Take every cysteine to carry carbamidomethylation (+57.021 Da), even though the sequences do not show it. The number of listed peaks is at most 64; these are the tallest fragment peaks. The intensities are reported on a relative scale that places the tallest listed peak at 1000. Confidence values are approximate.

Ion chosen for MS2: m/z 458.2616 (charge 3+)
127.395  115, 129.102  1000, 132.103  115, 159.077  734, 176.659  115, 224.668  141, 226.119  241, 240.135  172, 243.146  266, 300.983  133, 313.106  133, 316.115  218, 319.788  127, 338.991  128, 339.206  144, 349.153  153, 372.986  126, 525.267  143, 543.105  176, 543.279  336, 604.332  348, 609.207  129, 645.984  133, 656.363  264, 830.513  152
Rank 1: DAEKVLINKTEL
Probability correct: 90%
Mods: none | Formula: C60H105N15O21 | Monoisotopic mass: 1371.7609 Da | Precursor error: +1.5 ppm | Matched intensity: 42% | Backbone bonds with an ion: 5 of 11 | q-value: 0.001 | Observed mass: 1371.763 Da
Ions assigned: 159.077: a2, 604.332: y5, 543.279: b5, 243.146: int(NK), 656.363: b6, 316.115: b3, 525.267: b5-18, 132.103: y1

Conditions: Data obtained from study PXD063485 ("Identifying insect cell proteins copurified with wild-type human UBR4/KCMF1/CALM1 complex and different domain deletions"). The biological material was derived from Trichoplusia ni. Sample conditions: strain: High Five cells; material: purified recombinant human UBR4/KCMF1/CALM1 complex with copurified insect proteins; extract: HisTrap affinity and size-exclusion purification. Cleaved with Asp-N. Peptides were fragmented with HCD and the spectra were recorded on Orbitrap Exploris 480.